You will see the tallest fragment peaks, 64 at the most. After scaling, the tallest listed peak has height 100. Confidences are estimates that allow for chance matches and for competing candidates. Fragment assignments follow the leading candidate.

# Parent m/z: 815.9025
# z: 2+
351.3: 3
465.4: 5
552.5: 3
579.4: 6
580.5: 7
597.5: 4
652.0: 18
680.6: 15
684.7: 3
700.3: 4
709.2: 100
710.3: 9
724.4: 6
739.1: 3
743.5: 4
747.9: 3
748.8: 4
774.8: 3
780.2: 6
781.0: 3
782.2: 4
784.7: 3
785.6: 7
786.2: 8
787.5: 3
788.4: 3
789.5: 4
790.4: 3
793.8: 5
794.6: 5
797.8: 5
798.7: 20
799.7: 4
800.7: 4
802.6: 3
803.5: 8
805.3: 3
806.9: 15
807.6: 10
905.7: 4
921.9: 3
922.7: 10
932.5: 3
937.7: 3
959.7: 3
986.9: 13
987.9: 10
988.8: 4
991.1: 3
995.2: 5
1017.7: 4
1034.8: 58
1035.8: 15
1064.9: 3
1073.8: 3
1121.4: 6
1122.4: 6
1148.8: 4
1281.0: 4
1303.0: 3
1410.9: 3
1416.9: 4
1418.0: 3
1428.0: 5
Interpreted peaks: 351.3 -> y3, 937.7 -> y8, 1034.8 -> y9, 652.0 -> y12^2, 680.6 -> y13^2, 1416.9 -> y14, 709.2 -> y14^2, 597.5 -> b7, 922.7 -> b10, 1281.0 -> b13, 1428.0 -> b14, 1017.7 -> y9-NH3, 579.4 -> b7-H2O, 580.5 -> b7-NH3, 1410.9 -> b14-NH3, 806.9 -> parent-H2O^2, 1035.8 -> y9 iso1, 1418.0 -> y14 iso1
ID: TIGGPGNPNNPFNFGK
Reliability: firm
Molecular formula: C73H107N21O22
Calculated mass: 1629.7900 Da
Mass error: +0.3 ppm
Explained intensity: 54%
Bond coverage: 8 of 15
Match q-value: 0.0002
Neutral mass: 1629.790 Da

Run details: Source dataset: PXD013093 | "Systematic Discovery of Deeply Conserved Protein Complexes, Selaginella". Species: Selaginella moellendorffii. Conditions of this sample: run type: fraction series; material: green tissue; extract: native protein extract, size exclusion chromatography; fraction: SEC fraction 12. Digestion enzyme: trypsin. Source instrument: Orbitrap Fusion Lumos. Fragment m/z values are accurate only to about 0.5.